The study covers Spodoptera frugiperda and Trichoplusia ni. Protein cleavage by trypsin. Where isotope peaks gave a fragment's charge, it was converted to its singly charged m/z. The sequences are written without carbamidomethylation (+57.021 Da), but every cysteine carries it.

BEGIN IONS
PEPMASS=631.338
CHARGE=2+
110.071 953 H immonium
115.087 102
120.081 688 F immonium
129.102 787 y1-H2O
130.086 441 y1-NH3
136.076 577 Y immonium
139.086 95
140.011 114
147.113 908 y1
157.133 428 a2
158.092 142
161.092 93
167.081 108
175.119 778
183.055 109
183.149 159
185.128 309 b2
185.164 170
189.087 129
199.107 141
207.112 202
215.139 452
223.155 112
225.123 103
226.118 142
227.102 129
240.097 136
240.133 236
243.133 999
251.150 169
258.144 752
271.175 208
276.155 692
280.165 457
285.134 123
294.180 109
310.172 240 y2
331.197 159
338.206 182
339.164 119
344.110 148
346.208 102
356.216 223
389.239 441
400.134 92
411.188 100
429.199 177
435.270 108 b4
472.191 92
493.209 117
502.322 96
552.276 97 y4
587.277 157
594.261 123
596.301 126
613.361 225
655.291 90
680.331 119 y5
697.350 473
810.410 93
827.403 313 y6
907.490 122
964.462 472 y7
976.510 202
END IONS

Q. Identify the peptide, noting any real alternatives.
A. ALLHFQNQYK
Estimated probability: 0.99

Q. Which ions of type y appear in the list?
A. y1, y2, y4, y5, y6 and y7.

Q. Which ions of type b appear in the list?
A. b2 and b4.